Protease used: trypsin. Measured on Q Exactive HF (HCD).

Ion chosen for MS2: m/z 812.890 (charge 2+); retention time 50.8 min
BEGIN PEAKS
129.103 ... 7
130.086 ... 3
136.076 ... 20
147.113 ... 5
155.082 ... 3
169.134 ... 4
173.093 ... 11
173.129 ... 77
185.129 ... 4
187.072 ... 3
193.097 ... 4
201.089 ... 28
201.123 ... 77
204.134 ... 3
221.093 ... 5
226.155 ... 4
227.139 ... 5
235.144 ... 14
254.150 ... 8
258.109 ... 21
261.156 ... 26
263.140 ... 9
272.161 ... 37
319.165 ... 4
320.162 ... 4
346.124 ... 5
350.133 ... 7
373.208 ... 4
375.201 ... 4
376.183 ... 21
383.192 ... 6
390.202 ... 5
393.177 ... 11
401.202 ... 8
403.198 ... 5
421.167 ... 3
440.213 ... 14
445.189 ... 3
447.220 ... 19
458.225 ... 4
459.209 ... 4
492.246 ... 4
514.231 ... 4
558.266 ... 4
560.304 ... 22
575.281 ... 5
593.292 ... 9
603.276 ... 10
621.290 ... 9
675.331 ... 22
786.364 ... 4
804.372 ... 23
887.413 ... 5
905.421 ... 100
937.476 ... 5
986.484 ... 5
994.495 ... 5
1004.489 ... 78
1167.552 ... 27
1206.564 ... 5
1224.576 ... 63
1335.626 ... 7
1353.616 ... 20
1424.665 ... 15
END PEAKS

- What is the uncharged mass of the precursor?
  Taking the proton mass 1.00728 off the m/z and then multiplying by 2 gives 1623.765 Da.

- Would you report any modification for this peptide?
  No, none to report.

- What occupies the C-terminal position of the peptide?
  Residue: lysine (K).

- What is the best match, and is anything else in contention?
  SLAEGYVTEDLADGGK (very strong, 99%)

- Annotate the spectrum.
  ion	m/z
y1-H2O	129.103
y1-NH3	130.086
immonium Y	136.076
y1	147.113
int AE-CO	173.093
a2	173.129
int LA	185.129
int EG	187.072
int GY-CO	193.097
int AE	201.089
b2	201.123
y2	204.134
int GY	221.093
int YV-CO	235.144
b3-H2O	254.150
int AEG	258.109
y3	261.156
int YV	263.140
b3	272.161
int GYV	320.162
int TED	346.124
int EGY	350.133
a4	373.208
y4	376.183
b4-H2O	383.192
b4	401.202
b5-H2O	440.213
y5	447.220
b5	458.225
int TEDL	459.209
y6	560.304
y11-H2O++	575.281
a6	593.292
b6-H2O	603.276
b6	621.290
y7	675.331
y8-H2O	786.364
y8	804.372
y9-H2O	887.413
y9	905.421
y10-H2O	986.484
y10	1004.489
y11	1167.552
y12-H2O	1206.564
y12	1224.576
y13	1353.616
y14	1424.665